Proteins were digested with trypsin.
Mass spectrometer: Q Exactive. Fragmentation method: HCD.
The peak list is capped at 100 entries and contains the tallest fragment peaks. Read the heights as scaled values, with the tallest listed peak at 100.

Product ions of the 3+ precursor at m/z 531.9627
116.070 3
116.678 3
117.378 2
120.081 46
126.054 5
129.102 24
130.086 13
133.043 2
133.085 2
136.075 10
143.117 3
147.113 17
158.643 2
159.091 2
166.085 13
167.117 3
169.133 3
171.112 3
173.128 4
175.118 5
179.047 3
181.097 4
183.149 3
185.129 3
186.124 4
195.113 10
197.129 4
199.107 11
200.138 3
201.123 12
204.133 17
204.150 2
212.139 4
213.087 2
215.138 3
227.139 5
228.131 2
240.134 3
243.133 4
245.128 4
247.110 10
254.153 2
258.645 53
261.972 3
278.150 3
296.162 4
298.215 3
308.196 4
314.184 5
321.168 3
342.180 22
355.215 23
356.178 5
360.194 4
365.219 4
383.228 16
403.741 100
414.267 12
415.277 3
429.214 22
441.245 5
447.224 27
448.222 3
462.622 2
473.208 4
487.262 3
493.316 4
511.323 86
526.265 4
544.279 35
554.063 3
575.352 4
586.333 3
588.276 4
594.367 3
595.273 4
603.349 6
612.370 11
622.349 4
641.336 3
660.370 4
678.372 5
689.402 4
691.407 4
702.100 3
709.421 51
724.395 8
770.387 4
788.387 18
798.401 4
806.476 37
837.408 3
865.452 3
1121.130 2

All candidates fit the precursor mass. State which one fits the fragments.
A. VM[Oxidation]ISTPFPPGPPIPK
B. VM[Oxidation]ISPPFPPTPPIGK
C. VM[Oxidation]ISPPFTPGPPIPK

Candidate B.

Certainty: 0.99
Ion assignments:
147.113: y1 +K
204.133: y2 +G
414.267: y4 +PI
511.323: y5 +P
612.370: y6 +T
709.421: y7 +P
355.215: y7 2+
806.476: y8 +P
403.741: y8 2+
247.110: b2 +VM[Oxidation]
360.194: b3 +I
447.224: b4 +S
544.279: b5 +P
641.336: b6 +P
129.102: y1-H2O
130.086: y1-NH3
186.124: y2-H2O
691.407: y7-H2O
342.180: b3-H2O
383.228: b4-CH4SO
429.214: b4-H2O
526.265: b5-H2O
770.387: b7-H2O
143.117: internal IG-CO
167.117: internal PP-CO
171.112: internal IG
173.128: internal IS-CO
181.097: internal PT-H2O
195.113: internal PP
199.107: internal PT
201.123: internal IS
245.128: internal PF
278.150: internal PPT-H2O
296.162: internal PPT
308.196: internal PPI
365.219: internal PPIG
603.349: internal PPTPPI
120.081: imm F